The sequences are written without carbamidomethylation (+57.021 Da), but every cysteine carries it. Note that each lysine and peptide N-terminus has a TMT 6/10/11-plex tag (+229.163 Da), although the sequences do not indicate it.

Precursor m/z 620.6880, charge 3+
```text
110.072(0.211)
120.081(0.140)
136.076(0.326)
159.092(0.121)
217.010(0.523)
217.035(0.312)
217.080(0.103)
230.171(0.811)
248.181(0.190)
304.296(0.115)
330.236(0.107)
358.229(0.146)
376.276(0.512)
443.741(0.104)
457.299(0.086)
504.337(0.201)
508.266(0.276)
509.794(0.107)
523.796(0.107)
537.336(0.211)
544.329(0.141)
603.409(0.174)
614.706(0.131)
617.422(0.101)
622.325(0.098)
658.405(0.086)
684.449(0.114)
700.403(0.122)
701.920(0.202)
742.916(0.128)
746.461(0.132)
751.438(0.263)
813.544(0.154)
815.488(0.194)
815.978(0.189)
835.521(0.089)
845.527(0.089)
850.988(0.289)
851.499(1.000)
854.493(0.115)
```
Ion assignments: Imm-H = 110.072; Imm-Y = 136.076; Imm-W = 159.092; whole tag = 230.171; y1 = 376.276; b5 2+ = 443.741; y2 = 504.337; b6 2+ = 508.266; b3 = 537.336; y3 = 617.422; b8 2+ = 622.325; b4 = 700.403; y4 = 746.461; y5 = 845.527
Peptide call: GIHYWEVELQK
Estimated probability: 99%
Modified residues: only the fixed ones
Molecular formula: C82[13C]8H136N18[15N]2O22
Theoretical neutral mass: 1859.0347 Da
Bond coverage: 8 of 10
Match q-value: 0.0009
Observed mass: 1859.042 Da
Order not fixed by the main ion series: G1-H3

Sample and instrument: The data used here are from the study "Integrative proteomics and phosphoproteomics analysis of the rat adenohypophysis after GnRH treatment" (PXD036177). The material is from Rattus norvegicus. The sample: material: adenohypophysis; multiplexed conditions: negative control and GnRH (gonadorelin) treated. The digesting enzyme was trypsin. The fragmentation method was HCD, and the measurements were made on Q Exactive HF.